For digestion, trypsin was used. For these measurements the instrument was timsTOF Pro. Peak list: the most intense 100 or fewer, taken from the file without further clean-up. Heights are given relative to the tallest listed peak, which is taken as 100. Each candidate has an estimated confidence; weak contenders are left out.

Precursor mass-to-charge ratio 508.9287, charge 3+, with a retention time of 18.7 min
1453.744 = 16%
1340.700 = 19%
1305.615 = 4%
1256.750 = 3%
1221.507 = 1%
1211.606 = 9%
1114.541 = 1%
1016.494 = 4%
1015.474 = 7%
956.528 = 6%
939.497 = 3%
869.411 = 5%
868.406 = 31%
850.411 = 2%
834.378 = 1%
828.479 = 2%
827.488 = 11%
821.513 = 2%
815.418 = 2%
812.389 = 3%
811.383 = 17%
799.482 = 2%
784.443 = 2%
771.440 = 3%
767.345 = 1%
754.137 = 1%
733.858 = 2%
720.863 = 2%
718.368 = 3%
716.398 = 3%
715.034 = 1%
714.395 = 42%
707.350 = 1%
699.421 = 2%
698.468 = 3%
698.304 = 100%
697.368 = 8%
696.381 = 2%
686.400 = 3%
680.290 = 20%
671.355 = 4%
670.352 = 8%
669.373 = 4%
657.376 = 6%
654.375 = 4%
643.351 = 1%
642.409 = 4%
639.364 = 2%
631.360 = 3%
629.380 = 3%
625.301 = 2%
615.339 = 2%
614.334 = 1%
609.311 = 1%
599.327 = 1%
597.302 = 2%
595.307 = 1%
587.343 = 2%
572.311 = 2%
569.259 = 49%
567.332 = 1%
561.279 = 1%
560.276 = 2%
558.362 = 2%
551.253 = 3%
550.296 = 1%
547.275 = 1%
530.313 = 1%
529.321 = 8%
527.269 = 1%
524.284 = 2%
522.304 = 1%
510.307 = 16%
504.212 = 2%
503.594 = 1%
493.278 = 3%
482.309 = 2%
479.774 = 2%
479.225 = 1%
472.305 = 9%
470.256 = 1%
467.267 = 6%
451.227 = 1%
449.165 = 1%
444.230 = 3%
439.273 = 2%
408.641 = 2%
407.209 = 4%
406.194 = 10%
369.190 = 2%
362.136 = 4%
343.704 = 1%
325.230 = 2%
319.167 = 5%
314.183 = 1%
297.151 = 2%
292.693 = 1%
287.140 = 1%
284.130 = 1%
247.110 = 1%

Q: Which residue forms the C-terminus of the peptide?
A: Lysine (K)

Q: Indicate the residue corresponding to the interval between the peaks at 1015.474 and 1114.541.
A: Gap: 99.067 | Match: valine (V) | Residue mass: 99.068

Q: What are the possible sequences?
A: ANKPVFGIEYSGDK
Reliability: 99%
Alternative assignments: none

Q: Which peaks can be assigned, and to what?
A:
* 297.15 = b3-NH3+
* 314.18 = b3+
* 319.17 = y3+
* 406.19 = y4+
* 470.26 = b9-NH3++
* 493.28 = b5-NH3+
* 551.25 = y5-H2O+
* 569.26 = y5+
* 595.31 = b11-NH3++
* 597.30 = y11-H2O++
* 629.38 = a6+
* 639.36 = b6-H2O+
* 643.35 = internal PVFGIE
* 657.38 = b6+
* 670.35 = y12++
* 680.29 = y6-H2O+
* 686.40 = a7+
* 696.38 = b7-H2O+
* 697.37 = b7-NH3+
* 698.30 = y6+
* 714.40 = b7+
* 718.37 = y13-H2O++
* 799.48 = a8+
* 811.38 = y7+
* 812.39 = y7+ 13C
* 827.49 = b8+
* 850.41 = y8-H2O+
* 868.41 = y8+
* 869.41 = y8+ 13C
* 939.50 = b9-NH3+
* 956.53 = b9+
* 1015.47 = y9+
* 1114.54 = y10+
* 1211.61 = y11+
* 1453.74 = y13+